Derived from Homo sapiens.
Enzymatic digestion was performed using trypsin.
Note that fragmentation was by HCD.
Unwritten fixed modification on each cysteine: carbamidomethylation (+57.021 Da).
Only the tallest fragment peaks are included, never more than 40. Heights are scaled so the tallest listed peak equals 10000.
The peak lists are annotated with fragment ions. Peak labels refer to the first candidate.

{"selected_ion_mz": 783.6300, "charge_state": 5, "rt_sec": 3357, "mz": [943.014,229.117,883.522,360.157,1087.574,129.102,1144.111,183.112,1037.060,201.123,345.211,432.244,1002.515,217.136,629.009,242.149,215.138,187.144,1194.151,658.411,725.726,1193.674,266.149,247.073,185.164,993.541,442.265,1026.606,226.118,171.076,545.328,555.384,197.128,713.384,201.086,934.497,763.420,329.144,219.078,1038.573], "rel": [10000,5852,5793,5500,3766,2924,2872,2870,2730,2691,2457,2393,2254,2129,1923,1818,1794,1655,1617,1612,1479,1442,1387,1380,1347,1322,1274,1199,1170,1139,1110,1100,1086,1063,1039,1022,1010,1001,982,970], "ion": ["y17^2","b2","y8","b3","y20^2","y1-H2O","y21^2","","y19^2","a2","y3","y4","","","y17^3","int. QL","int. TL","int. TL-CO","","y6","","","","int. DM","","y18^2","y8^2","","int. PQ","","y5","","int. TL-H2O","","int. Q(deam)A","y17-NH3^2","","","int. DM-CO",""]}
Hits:
1. IDMLQ(deam)AEVTALKTLVITSTPASPNRELHPQLLSPTK | 65%
2. IDMLQAEVTALKTLVITSTPASPNRELHPQLLSPTK via the M+1 peak | 25%
Species: Homo sapiens